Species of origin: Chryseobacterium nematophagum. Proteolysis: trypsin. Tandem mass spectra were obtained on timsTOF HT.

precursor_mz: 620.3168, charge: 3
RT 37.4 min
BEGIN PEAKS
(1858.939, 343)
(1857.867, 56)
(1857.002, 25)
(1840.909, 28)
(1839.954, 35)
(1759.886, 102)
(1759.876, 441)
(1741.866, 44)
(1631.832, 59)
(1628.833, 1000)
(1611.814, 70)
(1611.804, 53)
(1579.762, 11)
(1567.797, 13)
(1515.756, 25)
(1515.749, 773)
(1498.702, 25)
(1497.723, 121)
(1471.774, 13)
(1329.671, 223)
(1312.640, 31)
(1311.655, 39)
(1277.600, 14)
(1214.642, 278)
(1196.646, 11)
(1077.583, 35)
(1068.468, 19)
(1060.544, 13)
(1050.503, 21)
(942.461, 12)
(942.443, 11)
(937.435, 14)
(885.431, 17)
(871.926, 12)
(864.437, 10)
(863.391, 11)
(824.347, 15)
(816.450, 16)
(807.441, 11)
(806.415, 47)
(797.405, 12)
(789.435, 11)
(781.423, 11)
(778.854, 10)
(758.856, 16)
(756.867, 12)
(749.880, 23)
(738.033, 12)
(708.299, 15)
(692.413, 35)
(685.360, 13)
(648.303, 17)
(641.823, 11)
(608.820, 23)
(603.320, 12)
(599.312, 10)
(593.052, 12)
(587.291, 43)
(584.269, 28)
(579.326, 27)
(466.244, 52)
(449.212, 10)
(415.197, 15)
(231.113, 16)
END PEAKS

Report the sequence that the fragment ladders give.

Neutral precursor mass: 1857.929 Da, from m/z 620.3168 at charge 3+.

y ladder as read from the C-terminus, with water plus a proton (19.018) as the base:
y? 466.244: +447.226 = a stretch that the mass alone does not identify
y? 579.326: +113.082 = L/I
y? 692.413: +113.087 = L/I
y? 807.441: +115.028 = D
y? 1077.583: +270.142 = a gap that fits N + R (order open)
y? 1214.642: +137.059 = H
y? 1329.671: +115.029 = D
y? 1515.749: +186.078 = W
y? 1628.833: +113.084 = L/I
y? 1759.876: +131.043 = M
MH+ minus the last y ion: 99.06 = V

Result: VMLWDH(270.142 Da)DLL(447.226 Da), incomplete where a mass is shown. Each L may be isoleucine.

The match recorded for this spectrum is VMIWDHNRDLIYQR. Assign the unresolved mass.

NR weighs 270.144, for the gap of 270.142.
YQR weighs 447.223, for the gap of 447.226.
Peptide mass: 1857.931 Da (calculated).

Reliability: firm
Explained peaks: 466.244 y3 | 579.326 y4 | 692.413 y5 | 807.441 y6 | 1077.583 y8 | 1214.642 y9 | 1329.671 y10 | 1515.749 y11 | 1628.833 y12 | 1759.876 y13 | 584.269 b9^2 | 449.212 y3-NH3 | 789.435 y6-H2O | 599.312 y9-NH3^2 | 1311.655 y10-H2O | 1312.640 y10-NH3 | 1611.804 y12-NH3 | 1741.866 y13-H2O | 871.926 y13-NH3^2 | 1858.939 p | 415.197 IWD internal